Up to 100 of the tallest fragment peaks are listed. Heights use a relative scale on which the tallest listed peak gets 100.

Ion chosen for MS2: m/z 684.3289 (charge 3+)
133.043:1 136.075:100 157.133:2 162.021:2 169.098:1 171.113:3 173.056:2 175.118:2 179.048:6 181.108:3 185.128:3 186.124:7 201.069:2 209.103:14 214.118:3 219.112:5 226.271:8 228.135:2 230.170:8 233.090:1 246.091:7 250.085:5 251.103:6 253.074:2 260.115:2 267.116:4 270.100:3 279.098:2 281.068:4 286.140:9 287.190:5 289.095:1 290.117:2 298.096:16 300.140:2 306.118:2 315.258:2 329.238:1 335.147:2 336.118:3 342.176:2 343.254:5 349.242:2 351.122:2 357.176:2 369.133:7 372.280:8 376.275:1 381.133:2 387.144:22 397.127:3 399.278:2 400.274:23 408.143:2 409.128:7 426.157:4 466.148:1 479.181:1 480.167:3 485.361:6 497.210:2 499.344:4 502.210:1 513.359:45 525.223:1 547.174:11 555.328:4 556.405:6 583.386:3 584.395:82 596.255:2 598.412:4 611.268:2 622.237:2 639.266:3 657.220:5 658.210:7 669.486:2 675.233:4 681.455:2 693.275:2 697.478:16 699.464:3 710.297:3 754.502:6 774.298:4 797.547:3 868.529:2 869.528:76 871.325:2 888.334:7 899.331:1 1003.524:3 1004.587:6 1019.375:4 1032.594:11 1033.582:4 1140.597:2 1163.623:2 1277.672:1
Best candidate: (+229.16)-GLLALGDYMNVQC(+57.02)HAC(+57.02) [secure]
PTMs: a TMT 6/10/11-plex tag on the N-terminus, carbamidomethylation on C13 and carbamidomethylation on C16
Chemical formula: C84[13C]4H140N23[15N]O26S3
Calculated monoisotopic mass: 2049.9637 Da
Precursor error: +0.6 ppm
Explained intensity: 79%
Bonds covered: 15 of 15
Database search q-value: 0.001
Organism: Homo sapiens
Annotated peaks: 179.048: y1 | 250.085: y2 | 387.144: y3 | 547.174: y4 | 675.233: y5 | 774.298: y6 | 888.334: y7 | 1019.375: y8 | 287.190: b1 | 400.274: b2 | 513.359: b3 | 584.395: b4 | 697.478: b5 | 754.502: b6 | 869.528: b7 | 1032.594: b8 | 1163.623: b9 | 1277.672: b10 | 369.133: y3-H2O | 658.210: y5-NH3 | 372.280: a2 | 485.361: a3 | 669.486: a5 | 157.133: int LA-CO | 171.113: int LG | 173.056: int GD | 181.108: int HA-CO | 185.128: int LA | 186.124: int NV-CO | 209.103: int HA | 214.118: int NV | 228.135: int VQ | 246.091: int MN | 251.103: int DY-CO | 270.100: int C(+57.02)H-CO | 279.098: int DY | 286.140: int LGD | 289.095: int QC(+57.02) | 298.096: int C(+57.02)H | 336.118: int GDY | 342.176: int NVQ | 357.176: int ALGD | 426.157: int QC(+57.02)H | 525.223: int VQC(+57.02)H | 133.043: imm. C(cam) | 136.075: imm. Y | 230.170: intact tag

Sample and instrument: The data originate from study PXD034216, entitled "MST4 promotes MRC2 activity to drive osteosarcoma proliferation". The sample was obtained from Homo sapiens. Protein digestion was performed with trypsin. Spectra were acquired by HCD fragmentation; the instrument was Orbitrap Fusion.